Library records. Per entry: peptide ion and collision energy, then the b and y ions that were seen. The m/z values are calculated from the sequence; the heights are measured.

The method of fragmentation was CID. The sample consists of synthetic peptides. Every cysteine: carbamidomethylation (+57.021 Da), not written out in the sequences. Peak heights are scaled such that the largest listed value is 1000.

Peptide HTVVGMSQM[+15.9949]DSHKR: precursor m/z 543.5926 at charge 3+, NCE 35
#1 695.832 = 1000 <y12^2+>
#2 746.356 = 875 <y13^2+>
#3 646.298 = 375 <y11^2+>
#4 727.829 = 250 <b13^2+>
#5 239.114 = 188 <b2>
#6 264.156 = 188 <y4^2+>
#7 663.782 = 188 <b12^2+>
#8 175.119 = 125 <y1>
#9 494.272 = 125 <b5>
#10 502.733 = 125 <y8^2+>
#11 527.305 = 125 <y4>
#12 596.763 = 125 <y10^2+>
#13 642.332 = 125 <y5>
#14 303.214 = 62 <y2>
#15 437.251 = 62 <b4>

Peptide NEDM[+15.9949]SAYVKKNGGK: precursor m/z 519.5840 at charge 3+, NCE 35
#1 657.330 = 1000 <y12^2+>
#2 599.816 = 350 <y11^2+>
#3 721.851 = 140 <y13^2+>
#4 244.093 = 130 <b2>
#5 447.264 = 130 <y8^2+>
#6 503.294 = 120 <y5>
#7 648.798 = 90 <b11^2+>
#8 365.732 = 80 <y7^2+>
#9 482.782 = 70 <y9^2+>
#10 631.389 = 70 <y6>
#11 526.298 = 50 <y10^2+>
#12 705.820 = 50 <b13^2+>
#13 261.156 = 40 <y3>
#14 591.777 = 40 <b10^2+>
#15 316.198 = 30 <y6^2+>
#16 359.120 = 30 <b3>
#17 593.187 = 30 <b5>
#18 730.457 = 30 <y7>
#19 893.520 = 30 <y8>
#20 506.155 = 20 <b4>
#21 664.224 = 20 <b6>
#22 827.288 = 20 <b7>
#23 527.729 = 10 <b9^2+>

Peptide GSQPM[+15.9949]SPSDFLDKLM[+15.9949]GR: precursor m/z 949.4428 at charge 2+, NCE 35
#1 813.387 = 1000 <y14^2+>
#2 995.534 = 357 <y8>
#3 1294.646 = 322 <y11>
#4 620.355 = 262 <y5>
#5 903.351 = 179 <b9>
#6 1278.531 = 179 <b12>
#7 1381.678 = 143 <y12>
#8 920.932 = 119 <y16^2+>
#9 1625.766 = 83 <y14>
#10 735.382 = 71 <y6>
#11 760.359 = 60 <b14^2+>
#12 604.240 = 48 <b6>
#13 691.343 = 48 <y12^2+>
#14 848.466 = 48 <y7>
#15 1519.710 = 48 <b14>
#16 492.260 = 36 <y4>
#17 764.860 = 36 <y13^2+>
#18 877.416 = 36 <y15^2+>
#19 1050.420 = 36 <b10>
#20 1110.561 = 36 <y9>
#21 1197.593 = 36 <y10>
#22 1406.626 = 36 <b13>
#23 1723.767 = 36 <b16>
#24 379.176 = 24 <y3>
#25 647.827 = 24 <y11^2+>
#26 701.292 = 24 <b7>
#27 788.324 = 24 <b8>
#28 833.876 = 24 <b15^2+>
#29 1163.504 = 24 <b11>
#30 1528.713 = 24 <y13>
#31 599.300 = 12 <y10^2+>
#32 1666.745 = 12 <b15>

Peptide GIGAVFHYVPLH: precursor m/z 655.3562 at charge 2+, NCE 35
#1 944.499 = 1000 <b9>
#2 626.846 = 760 <y11^2+>
#3 366.214 = 510 <y3>
#4 1154.636 = 450 <b11>
#5 628.345 = 400 <y5>
#6 912.473 = 320 <y7>
#7 570.303 = 200 <y10^2+>
#8 765.404 = 200 <y6>
#9 845.430 = 150 <b8>
#10 682.367 = 100 <b7>
#11 465.282 = 90 <y4>
#12 541.793 = 90 <y9^2+>
#13 1011.541 = 90 <y8>
#14 545.308 = 60 <b6>
#15 299.171 = 40 <b4>
#16 506.274 = 40 <y8^2+>
#17 1041.552 = 40 <b10>
#18 1139.600 = 40 <y10>
#19 269.161 = 30 <y2>
#20 383.206 = 30 <y6^2+>
#21 398.240 = 30 <b5>
#22 456.740 = 30 <y7^2+>
#23 228.134 = 20 <b3>
#24 472.753 = 20 <b9^2+>
#25 521.279 = 20 <b10^2+>
#26 577.821 = 20 <b11^2+>
#27 1082.578 = 20 <y9>

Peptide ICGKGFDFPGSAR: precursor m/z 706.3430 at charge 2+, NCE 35
#1 634.331 = 1000 <y6>
#2 953.448 = 890 <y9>
#3 778.355 = 600 <b7>
#4 649.801 = 460 <y12^2+>
#5 487.262 = 370 <y5>
#6 569.786 = 290 <y11^2+>
#7 1138.564 = 280 <y11>
#8 749.358 = 220 <y7>
#9 896.426 = 170 <y8>
#10 925.424 = 160 <b8>
#11 663.328 = 150 <b6>
#12 274.122 = 110 <b2>
#13 541.275 = 110 <y10^2+>
#14 459.238 = 70 <b4>
#15 516.260 = 70 <b5>
#16 390.210 = 50 <y4>
#17 331.143 = 40 <b3>
#18 1081.542 = 40 <y10>
#19 246.156 = 30 <y2>
#20 1237.567 = 30 <b12>
#21 1079.498 = 20 <b10>
#22 448.717 = 10 <y8^2+>
#23 619.287 = 10 <b12^2+>
#24 1022.476 = 10 <b9>
#25 1166.530 = 10 <b11>

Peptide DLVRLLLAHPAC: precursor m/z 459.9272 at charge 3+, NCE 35
#1 575.332 = 1000 <y10^2+>
#2 668.318 = 350 <y6>
#3 355.732 = 270 <b6^2+>
#4 600.367 = 200 <b11^2+>
#5 555.234 = 190 <y5>
#6 412.274 = 160 <b7^2+>
#7 229.118 = 110 <b2>
#8 334.663 = 110 <y6^2+>
#9 597.372 = 100 <b5>
#10 347.138 = 80 <y3>
#11 710.456 = 80 <b6>
#12 516.322 = 70 <b9^2+>
#13 447.747 = 60 <y8^2+>
#14 525.797 = 60 <y9^2+>
#15 179.048 = 40 <y1>
#16 299.190 = 30 <b5^2+>
#17 391.205 = 30 <y7^2+>
#18 484.288 = 30 <b4>
#19 328.187 = 20 <b3>
#20 564.848 = 20 <b10^2+>

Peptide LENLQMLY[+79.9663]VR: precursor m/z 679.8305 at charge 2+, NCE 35
#1 761.342 = 1000 <y5>
#2 517.217 = 790 <y3>
#3 630.301 = 610 <y4>
#4 558.767 = 360 <y8^2+>
#5 623.289 = 310 <y9^2+>
#6 1116.527 = 300 <y8>
#7 598.320 = 260 <b5>
#8 357.177 = 240 <b3>
#9 1002.484 = 240 <y7>
#10 470.261 = 220 <b4>
#11 842.444 = 220 <b7>
#12 729.360 = 160 <b6>
#13 889.400 = 160 <y6>
#14 274.187 = 140 <y2>
#15 1085.474 = 120 <b8>
#16 243.134 = 110 <b2>
#17 1184.542 = 100 <b9>
#18 501.746 = 40 <y7^2+>
#19 445.204 = 30 <y6^2+>

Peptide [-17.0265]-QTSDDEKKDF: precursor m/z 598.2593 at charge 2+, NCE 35
#1 515.720 = 1000 <b9^2+>
#2 537.303 = 230 <y4>
#3 666.346 = 200 <y5>
#4 915.405 = 180 <b8>
#5 781.373 = 150 <y6>
#6 409.208 = 140 <y3>
#7 530.173 = 140 <b5>
#8 391.190 = 130 <y6^2+>
#9 492.219 = 110 <y8^2+>
#10 281.113 = 80 <y2>
#11 415.146 = 80 <b4>
#12 300.119 = 70 <b3>
#13 1030.432 = 60 <b9>
#14 448.703 = 50 <y7^2+>
#15 659.216 = 50 <b6>
#16 213.087 = 20 <b2>
#17 333.676 = 20 <y5^2+>
#18 896.400 = 20 <y7>
#19 458.206 = 10 <b8^2+>
#20 542.743 = 10 <y9^2+>